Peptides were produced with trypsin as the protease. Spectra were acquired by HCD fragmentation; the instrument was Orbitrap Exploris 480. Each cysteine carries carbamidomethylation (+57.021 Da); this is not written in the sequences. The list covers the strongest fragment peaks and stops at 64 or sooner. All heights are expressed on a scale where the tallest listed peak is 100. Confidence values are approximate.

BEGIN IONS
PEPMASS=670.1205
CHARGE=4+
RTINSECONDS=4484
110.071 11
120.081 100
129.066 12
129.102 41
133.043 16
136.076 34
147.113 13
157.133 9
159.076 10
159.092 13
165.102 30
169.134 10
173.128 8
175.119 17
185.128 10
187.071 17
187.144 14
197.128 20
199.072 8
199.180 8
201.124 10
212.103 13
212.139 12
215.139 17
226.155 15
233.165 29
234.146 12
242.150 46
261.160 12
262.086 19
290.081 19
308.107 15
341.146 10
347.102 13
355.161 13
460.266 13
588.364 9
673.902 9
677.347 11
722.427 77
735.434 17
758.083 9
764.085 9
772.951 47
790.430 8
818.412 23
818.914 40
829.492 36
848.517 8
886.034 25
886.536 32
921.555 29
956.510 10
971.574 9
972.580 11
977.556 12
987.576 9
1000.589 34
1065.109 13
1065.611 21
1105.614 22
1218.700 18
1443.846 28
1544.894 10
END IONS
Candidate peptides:
1. GALFCEGTAIITPKLQEIFKWVR 99%
PTMs: only the fixed ones
Formula: C125H197N31O32S
Calculated monoisotopic mass: 2676.4462 Da
Mass error: +2.5 ppm
Matched intensity: 70%
Backbone bonds with an ion: 18 of 22
Observed mass: 2676.453 Da
Order taken from the database: G1-A2, F4-C5, G7-T8, W21-V22
Matched peaks:
y(1): 175.119
y(3): 460.266
y(4): 588.364
y(5): 735.434
y(6): 848.517
y(7): 977.556
y(8): 1105.614
y(9): 1218.700
y(10)++: 673.902
y(11): 1443.846
y(11)++: 722.427
y(12): 1544.894
y(12)++: 772.951
y(13)++: 829.492
y(14)++: 886.034
y(15)++: 921.555
y(17)++: 1000.589
y(18)++: 1065.109
b(2): 129.066
b(3): 242.150
int AL-CO: 157.133
int GT: 159.076
int AL: 185.128
int EG: 187.071
int IT-CO: 187.144
int IT-H2O: 197.128
int IT: 215.139
int PK: 226.155
int LF-CO: 233.165
int LF: 261.160
int CE-CO: 262.086
int CE: 290.081
int FC: 308.107
int CEG: 347.102
F immonium: 120.081
C(cam) immonium: 133.043
W immonium: 159.092
y(14)++ 13C: 886.536
y(18)++ 13C: 1065.611